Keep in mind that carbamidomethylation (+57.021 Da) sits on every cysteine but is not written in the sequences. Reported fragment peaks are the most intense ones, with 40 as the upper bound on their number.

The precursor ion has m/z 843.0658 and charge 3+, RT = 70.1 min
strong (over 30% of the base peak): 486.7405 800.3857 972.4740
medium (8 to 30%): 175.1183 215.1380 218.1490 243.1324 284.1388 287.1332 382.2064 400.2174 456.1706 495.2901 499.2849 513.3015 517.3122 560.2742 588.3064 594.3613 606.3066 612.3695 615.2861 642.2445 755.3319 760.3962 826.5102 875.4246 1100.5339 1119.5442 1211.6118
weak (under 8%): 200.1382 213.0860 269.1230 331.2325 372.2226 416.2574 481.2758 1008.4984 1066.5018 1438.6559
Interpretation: IGGTALVENSM(ox)DGFFPDNEWIAK (almost certain, 99%)
Modifications: oxidation on M11
Elemental formula: C113H167N27O37S
Theoretical neutral mass: 2526.1737 Da
Precursor error: +0.7 ppm
Intensity explained: 65%
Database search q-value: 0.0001
Species: Moorella thermoacetica
Measured neutral mass: 2526.176 Da
Residues the ladder does not order: I1-A5, E8-M11, D12-F14, N18-E19, A22-K23
Peaks accounted for: [(218.1490, "y2"), (331.2325, "y3"), (517.3122, "y4"), (760.3962, "y6"), (875.4246, "y7"), (972.4740, "y8"), (486.7405, "y8^2+"), (1119.5442, "y9"), (560.2742, "y9^2+"), (1438.6559, "y12"), (400.2174, "b5"), (513.3015, "b6"), (612.3695, "b7"), (382.2064, "b5-H2O"), (495.2901, "b6-H2O"), (594.3613, "b7-H2O"), (200.1382, "a3"), (372.2226, "a5"), (213.0860, "internal PD"), (287.1332, "internal GGTA"), (456.1706, "internal PDNE"), (642.2445, "internal PDNEW"), (755.3319, "internal PDNEWI")]

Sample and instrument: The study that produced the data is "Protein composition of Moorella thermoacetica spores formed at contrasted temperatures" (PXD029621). The sample originates from Moorella thermoacetica ATCC 39073. Sample conditions: strain: ATCC 39073; material: spores; treatment: sporulation at 55 °C; medium: meat liver agar; extract: total spore protein extract. The proteins underwent trypsin digestion. Instrument: Exactive Plus, HCD.